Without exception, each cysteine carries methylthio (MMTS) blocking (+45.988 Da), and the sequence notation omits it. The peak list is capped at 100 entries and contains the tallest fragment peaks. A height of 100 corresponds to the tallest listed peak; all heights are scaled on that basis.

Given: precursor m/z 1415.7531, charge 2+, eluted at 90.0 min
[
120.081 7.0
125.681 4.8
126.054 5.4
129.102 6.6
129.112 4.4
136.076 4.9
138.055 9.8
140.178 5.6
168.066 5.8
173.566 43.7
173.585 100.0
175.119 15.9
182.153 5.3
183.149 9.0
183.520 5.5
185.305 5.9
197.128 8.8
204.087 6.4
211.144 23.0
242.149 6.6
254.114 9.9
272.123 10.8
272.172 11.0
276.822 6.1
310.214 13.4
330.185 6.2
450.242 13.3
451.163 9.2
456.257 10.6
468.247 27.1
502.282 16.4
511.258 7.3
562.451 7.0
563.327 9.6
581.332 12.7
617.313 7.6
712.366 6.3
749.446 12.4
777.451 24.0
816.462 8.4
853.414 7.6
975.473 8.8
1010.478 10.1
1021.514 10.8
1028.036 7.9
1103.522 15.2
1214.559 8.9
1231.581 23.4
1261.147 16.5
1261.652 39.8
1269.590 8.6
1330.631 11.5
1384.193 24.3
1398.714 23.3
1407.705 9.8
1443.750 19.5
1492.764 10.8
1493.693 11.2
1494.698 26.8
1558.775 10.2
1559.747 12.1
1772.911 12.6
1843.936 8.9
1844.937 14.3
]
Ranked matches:
  IPVPSSPVPIATIDLVQQQTEDVMPR, probability 0.99
Modified residues: none
Molecular formula: C125H208N32O40S
Calculated monoisotopic mass: 2829.4946 Da
Backbone bonds with an ion: 16 of 25
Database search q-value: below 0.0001
Protein: Major facilitator superfamily domain-containing protein 6 (Mfsd6, Q8CBH5)
Position in protein: 642-667
Order not shown by the fragments: I1-P2, P4-S6, P7-V8, P9-I10, T12-I13, Q19-E21, V23-M24
Annotation: 175.119 [y1] | 183.149 [a2] | 211.144 [b2] | 254.114 [int. PSS-H2O] | 272.123 [int. PSS] | 272.172 [y2] | 310.214 [b3] | 468.247 [int. PVPSS] | 502.282 [y4] | 563.327 [b6-H2O] | 581.332 [b6] | 617.313 [y5] | 777.451 [b8] | 975.473 [y8] | 1103.522 [y9] | 1214.559 [y10-NH3] | 1231.581 [y10] | 1261.147 [y23(2+)] | 1261.652 [y23(2+) isotope] | 1330.631 [y11] | 1443.750 [y12] | 1558.775 [y13] | 1772.911 [y15] | 1843.936 [y16] | 1844.937 [y16 isotope]

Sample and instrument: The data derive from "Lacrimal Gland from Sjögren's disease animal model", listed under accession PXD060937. Sample source (organism): Mus musculus. Lacrimal glands lysed in 8 M urea buffer, sonicated; 200 µg protein digested with trypsin/Lys-C on S-Trap; nanoLC (C18, 120 min gradient) on Orbitrap Fusion, DDA top-20 HCD, label-free quantitation. The sample: material: lacrimal gland; strain: BALB/c; health: healthy control; time: 38 weeks of age; extract: urea lysate, S-Trap tryptic digest. Proteins were subjected to digestion with trypsin. How were the spectra acquired? On Orbitrap Fusion ETD, using HCD.